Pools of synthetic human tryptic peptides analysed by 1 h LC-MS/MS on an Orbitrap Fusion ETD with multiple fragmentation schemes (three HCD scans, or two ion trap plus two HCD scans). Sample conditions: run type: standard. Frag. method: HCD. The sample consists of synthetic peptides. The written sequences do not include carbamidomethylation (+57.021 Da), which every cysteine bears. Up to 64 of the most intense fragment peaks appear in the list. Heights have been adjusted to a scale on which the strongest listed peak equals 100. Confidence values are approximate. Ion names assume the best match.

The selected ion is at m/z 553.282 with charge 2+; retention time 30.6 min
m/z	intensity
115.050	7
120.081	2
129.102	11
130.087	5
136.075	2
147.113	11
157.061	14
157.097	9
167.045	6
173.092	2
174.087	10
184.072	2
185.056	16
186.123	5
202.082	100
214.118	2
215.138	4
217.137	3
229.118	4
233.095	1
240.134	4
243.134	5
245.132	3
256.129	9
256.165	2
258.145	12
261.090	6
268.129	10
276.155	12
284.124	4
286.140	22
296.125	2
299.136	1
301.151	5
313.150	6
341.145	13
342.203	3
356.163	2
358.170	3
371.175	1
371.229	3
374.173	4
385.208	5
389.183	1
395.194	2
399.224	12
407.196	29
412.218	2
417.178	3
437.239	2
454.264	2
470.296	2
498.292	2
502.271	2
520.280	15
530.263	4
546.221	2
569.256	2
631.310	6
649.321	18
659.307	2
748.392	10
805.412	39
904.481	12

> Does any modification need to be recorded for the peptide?
Modifications to report: none.

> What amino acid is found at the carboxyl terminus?
K = lysine.

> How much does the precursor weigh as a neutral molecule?
1104.549 Da = 2 × (m/z − 1.00728).

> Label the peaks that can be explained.
202.082 [b2], 805.412 [y7], 407.196 [y3], 286.140 [GVE internal], 649.321 [y5], 185.056 [b2-17], 520.280 [y4], 341.145 [b4-17], 399.224 [GVEI internal], 276.155 [y2], 258.145 [y2-18], 904.481 [y8], 147.113 [y1], 129.102 [y1-18], 174.087 [a2], 268.129 [GVE-18 internal], 748.392 [y6], 157.097 [VG internal], 631.310 [y5-18], 261.090 [ME internal], 243.134 [EI internal], 385.208 [VGVE internal], 301.151 [b3], 130.087 [y1-17], 186.123 [NV-28 internal], 229.118 [VE internal], 215.138 [EI-28 internal], 284.124 [b3-17], 374.173 [EIM internal], 342.203 [VEI internal], 358.170 [b4], 217.137 [IM-28 internal], 245.132 [IM internal], 184.072 [b2-18], 356.163 [EIM-18 internal], 502.271 [y4-18], 569.256 [b6-17], 214.118 [NV internal], 256.165 [VGV internal], 389.183 [y3-18], 233.095 [ME-28 internal]

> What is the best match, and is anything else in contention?
SNVGVEIMEK [confident]

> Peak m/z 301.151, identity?
m/z 301.151 is identified as b3, representing the first 3 residues (SNV), charge 1+.

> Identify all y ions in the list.
y1, y2, y3, y4, y5, y6, y7 and y8.

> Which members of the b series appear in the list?
b2, b3 and b4.